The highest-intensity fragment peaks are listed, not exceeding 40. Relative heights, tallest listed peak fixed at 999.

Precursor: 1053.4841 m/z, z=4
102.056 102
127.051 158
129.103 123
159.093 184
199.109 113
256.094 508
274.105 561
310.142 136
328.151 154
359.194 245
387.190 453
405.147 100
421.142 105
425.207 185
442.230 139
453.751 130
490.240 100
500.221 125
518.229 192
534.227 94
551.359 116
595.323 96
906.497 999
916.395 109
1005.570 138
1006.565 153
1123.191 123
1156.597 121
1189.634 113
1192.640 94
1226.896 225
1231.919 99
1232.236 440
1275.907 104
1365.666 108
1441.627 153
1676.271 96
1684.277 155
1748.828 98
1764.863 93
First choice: none found

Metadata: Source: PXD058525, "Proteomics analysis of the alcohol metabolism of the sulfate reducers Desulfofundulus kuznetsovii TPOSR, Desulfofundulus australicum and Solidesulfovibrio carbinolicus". Sample conditions: material: cells; genotype: wild type; treatment: electron donor: methanol; dose: 20 mM; medium: sulfate basal medium with cobalt and vitamin B12; time: mid-exponential phase. Proteolysis: trypsin. The measurements used Orbitrap Exploris 480 as the mass spectrometer and HCD for fragmentation.